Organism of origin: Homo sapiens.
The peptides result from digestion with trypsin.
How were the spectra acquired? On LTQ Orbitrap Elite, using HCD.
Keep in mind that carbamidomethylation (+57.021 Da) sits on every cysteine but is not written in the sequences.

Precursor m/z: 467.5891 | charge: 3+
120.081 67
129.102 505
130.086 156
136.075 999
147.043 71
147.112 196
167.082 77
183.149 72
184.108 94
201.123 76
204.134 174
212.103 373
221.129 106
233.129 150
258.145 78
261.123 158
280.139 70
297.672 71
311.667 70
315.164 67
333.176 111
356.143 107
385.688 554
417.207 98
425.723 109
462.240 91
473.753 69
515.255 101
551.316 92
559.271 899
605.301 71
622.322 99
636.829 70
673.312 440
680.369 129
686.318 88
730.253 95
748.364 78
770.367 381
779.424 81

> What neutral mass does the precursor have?
1399.745 Da, i.e. (m/z − 1.00728) × 3.

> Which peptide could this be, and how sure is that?
1. KVEQHVELYQK: secure

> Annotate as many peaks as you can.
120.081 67 ?
129.102 505 y1-18
130.086 156 y1-17
136.075 999 imm Y
147.043 71 ?
147.112 196 y1
167.082 77 ?
183.149 72 ?
184.108 94 ?
201.123 76 ?
204.134 174 ?
212.103 373 ?
221.129 106 ?
233.129 150 ?
258.145 78 y2-17
261.123 158 ?
280.139 70 ?
297.672 71 ?
311.667 70 b5^2+
315.164 67 ?
333.176 111 ?
356.143 107 ?
385.688 554 ?
417.207 98 b7-17^2+
425.723 109 b7^2+
462.240 91 ?
473.753 69 b8-17^2+
515.255 101 ?
551.316 92 y4
559.271 899 ?
605.301 71 b5-17
622.322 99 b5
636.829 70 y10^2+
673.312 440 ?
680.369 129 ?
686.318 88 ?
730.253 95 ?
748.364 78 ?
770.367 381 ?
779.424 81 y6